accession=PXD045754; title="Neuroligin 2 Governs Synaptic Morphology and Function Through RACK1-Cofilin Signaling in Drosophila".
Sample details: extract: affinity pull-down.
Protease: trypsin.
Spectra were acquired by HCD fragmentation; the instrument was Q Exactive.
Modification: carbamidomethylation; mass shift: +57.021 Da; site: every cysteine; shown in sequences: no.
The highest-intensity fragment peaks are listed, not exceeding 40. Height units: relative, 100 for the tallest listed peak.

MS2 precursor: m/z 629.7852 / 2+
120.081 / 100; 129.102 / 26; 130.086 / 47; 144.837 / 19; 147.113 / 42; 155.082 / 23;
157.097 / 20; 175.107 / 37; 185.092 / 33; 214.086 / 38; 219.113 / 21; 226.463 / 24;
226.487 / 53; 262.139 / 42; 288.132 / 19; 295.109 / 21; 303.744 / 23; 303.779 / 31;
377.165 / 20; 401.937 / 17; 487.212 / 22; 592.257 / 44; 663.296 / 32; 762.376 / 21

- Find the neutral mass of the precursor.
  1257.556 Da, the result of (m/z minus 1.00728) times 2.

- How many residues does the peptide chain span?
  It contains 11 residues.

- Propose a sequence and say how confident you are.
  1. TTFM[Oxidation]VASQDDK (99%)

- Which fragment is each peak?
  Imm-F	120.081
y1-H2O	129.102
y1-NH3	130.086
y1	147.113
a2	175.107
b2-H2O	185.092
y2	262.139
internal FM[Oxidation]	295.109
y3	377.165
y4-H2O	487.212
y5	592.257
y6	663.296
y7	762.376

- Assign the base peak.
  m/z: 120.081 | Ion: Imm-F | Description: the immonium ion of phenylalanine

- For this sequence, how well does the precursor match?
  Calculation gives m/z 629.7846, hence an error of +0.9 ppm.

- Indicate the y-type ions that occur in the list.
  y1, y2, y3, y5, y6 and y7.

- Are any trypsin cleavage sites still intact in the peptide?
  No missed sites.